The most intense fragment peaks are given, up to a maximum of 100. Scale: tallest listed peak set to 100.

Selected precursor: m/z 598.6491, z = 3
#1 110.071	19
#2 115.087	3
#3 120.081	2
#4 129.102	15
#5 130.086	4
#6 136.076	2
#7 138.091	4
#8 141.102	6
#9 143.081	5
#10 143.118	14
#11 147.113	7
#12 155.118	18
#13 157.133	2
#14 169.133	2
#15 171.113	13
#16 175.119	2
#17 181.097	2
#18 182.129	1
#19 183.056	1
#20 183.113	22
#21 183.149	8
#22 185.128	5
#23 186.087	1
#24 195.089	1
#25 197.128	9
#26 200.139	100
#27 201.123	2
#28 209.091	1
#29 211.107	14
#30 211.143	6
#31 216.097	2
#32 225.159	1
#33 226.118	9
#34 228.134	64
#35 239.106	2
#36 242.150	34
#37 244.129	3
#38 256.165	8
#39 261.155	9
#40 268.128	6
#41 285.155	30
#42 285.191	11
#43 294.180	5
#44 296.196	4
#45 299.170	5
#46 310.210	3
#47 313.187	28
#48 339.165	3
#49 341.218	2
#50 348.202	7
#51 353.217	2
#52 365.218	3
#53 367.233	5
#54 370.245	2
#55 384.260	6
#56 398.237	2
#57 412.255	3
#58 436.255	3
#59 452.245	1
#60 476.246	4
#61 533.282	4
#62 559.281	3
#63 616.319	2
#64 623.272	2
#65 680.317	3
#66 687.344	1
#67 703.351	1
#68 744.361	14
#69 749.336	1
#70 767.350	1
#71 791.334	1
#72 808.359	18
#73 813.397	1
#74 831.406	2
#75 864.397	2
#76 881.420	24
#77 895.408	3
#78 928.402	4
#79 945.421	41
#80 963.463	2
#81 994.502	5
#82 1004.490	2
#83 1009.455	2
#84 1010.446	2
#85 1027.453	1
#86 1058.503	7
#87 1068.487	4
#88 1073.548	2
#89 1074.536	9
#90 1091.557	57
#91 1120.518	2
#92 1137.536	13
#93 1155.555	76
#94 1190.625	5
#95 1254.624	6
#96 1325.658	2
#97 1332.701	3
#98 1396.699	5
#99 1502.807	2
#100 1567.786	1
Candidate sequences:
- NLGLAAVPLHGQM(ox)SQNK (prob. 0.99)
Chemical formula: C76H128N24O24S; Calculated monoisotopic mass: 1792.9254 Da; Share of listed intensity explained: 80%; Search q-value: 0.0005; Neutral mass: 1792.925 Da
Ion assignments: a(2) = 200.14 | y(10) = 1155.56 | b(2) = 228.13 | y(10)-64 = 1091.56 | y(8) = 945.42 | internal-GLA = 242.15 | b(3) = 285.16 | internal-GLAA = 313.19 | y(8)-64 = 881.42 | H immonium = 110.07 | y(7) = 808.36 | y(1)-18 = 129.10 | b(2)-17 = 211.11 | internal-LG-28 = 143.12 | y(7)-64 = 744.36 | internal-LG = 171.11 | y(10)-18 = 1137.54 | internal-VP = 197.13 | y(2) = 261.16 | internal-PL-28 = 183.15 | internal-LAA = 256.17 | y(9) = 1058.50 | y(1) = 147.11 | internal-PLH = 348.20 | y(11) = 1254.62 | b(3)-17 = 268.13 | internal-PL = 211.14 | internal-AA = 143.08 | y(11)-64 = 1190.63 | y(9)-64 = 994.50 | y(13) = 1396.70 | internal-LA = 185.13 | y(1)-17 = 130.09 | y(4) = 476.25 | internal-PLHGQ = 533.28 | internal-VPL = 310.21 | y(2)-17 = 244.13 | y(5)-64 = 559.28 | internal-AA-28 = 115.09 | internal-PLHGQM(ox) = 680.32 | y(13)-64 = 1332.70 | y(12) = 1325.66 | b(4) = 398.24 | internal-LA-28 = 157.13 | y(15)-64 = 1502.81 | internal-SQ = 216.10 | internal-VP-28 = 169.13 | a(4) = 370.25 | b(5)-17 = 452.25 | internal-GQ = 186.09 | internal-HG = 195.09 | y(6)-64 = 687.34 | y(7)-17 = 791.33

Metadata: Organisms in this study: Spodoptera frugiperda and Trichoplusia ni. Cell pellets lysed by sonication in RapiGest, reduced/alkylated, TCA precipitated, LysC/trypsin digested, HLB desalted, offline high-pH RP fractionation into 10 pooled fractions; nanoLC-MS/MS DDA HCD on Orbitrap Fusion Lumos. Enzyme used for proteolysis: trypsin. These are deconvoluted peaks, so an ion of higher charge, the precursor included, can appear at its 1+ m/z.